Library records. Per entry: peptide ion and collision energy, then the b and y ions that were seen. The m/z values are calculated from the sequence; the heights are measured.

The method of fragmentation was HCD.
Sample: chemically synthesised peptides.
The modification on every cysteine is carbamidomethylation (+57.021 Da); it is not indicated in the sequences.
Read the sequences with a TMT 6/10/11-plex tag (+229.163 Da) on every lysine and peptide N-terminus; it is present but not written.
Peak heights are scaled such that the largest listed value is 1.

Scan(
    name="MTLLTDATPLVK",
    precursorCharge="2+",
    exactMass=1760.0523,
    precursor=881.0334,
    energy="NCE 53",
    data={361.211: (1.000, "b1"), 376.276: (0.350, "y1"), 462.258: (0.840, "b2"), 475.344: (0.130, "y2"), 575.342: (0.350, "b3"), 588.428: (0.020, "y3"), 685.481: (0.060, "y4"), 688.427: (0.110, "b4"), 789.474: (0.030, "b5"), 904.501: (0.140, "b6"), 975.538: (0.020, "b7")}
)

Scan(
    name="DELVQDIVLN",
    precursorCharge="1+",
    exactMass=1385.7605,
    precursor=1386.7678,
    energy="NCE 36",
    data={345.197: (0.140, "b1"), 474.240: (0.390, "b2"), 587.324: (0.420, "b3"), 686.392: (0.290, "b4"), 814.451: (0.120, "b5"), 929.478: (1.000, "b6"), 1042.562: (0.160, "b7"), 1141.630: (0.070, "b8"), 1254.714: (0.010, "b9")}
)

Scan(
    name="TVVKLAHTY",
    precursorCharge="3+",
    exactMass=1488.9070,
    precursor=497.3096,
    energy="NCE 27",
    data={182.081: (0.050, "y1"), 283.129: (0.170, "y2"), 420.188: (0.050, "y3"), 443.810: (0.120, "b4++"), 500.352: (0.250, "b5++"), 535.871: (1.000, "b6++"), 604.400: (0.540, "b7++"), 654.924: (0.020, "b8++"), 1070.734: (0.010, "b6")}
)

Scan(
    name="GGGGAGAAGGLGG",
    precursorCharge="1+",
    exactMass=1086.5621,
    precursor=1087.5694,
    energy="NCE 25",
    data={287.192: (0.060, "b1"), 344.213: (0.070, "b2"), 360.188: (0.020, "y5"), 401.235: (0.100, "b3"), 431.225: (0.020, "y6"), 458.256: (0.080, "b4"), 502.262: (0.010, "y7"), 529.293: (0.390, "b5"), 559.283: (0.030, "y8"), 586.315: (0.230, "b6"), 630.321: (0.020, "y9"), 657.352: (0.690, "b7"), 687.342: (0.030, "y10"), 728.389: (0.920, "b8"), 744.363: (0.040, "y11"), 785.410: (0.410, "b9"), 801.385: (0.070, "y12"), 842.432: (0.410, "b10"), 955.516: (1.000, "b11"), 1012.537: (0.330, "b12")}
)

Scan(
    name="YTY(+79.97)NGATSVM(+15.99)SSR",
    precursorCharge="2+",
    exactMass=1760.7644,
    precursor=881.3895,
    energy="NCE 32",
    data={175.119: (0.490, "y1"), 262.151: (0.210, "y2"), 349.183: (0.400, "y3"), 393.234: (1.000, "b1"), 494.281: (0.280, "b2"), 496.218: (0.150, "y4"), 682.319: (0.180, "y6"), 737.311: (0.120, "b3"), 783.367: (0.080, "y7"), 851.354: (0.200, "b4"), 854.404: (0.130, "y8"), 908.375: (0.130, "b5"), 911.425: (0.160, "y9"), 979.412: (0.280, "b6"), 1025.468: (0.140, "y10"), 1080.460: (0.150, "b7"), 1167.492: (0.100, "b8"), 1266.561: (0.100, "b9"), 1369.545: (0.230, "y12")}
)

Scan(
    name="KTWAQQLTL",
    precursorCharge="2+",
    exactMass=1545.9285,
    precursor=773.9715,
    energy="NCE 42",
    data={132.102: (0.040, "y1"), 233.150: (0.150, "y2"), 473.300: (0.490, "b4++"), 537.329: (1.000, "b5++"), 601.358: (0.690, "b6++"), 657.900: (0.050, "b7++"), 688.476: (0.120, "b2"), 874.555: (0.110, "b3"), 945.592: (0.130, "b4"), 1073.651: (0.140, "b5"), 1201.709: (0.040, "b6")}
)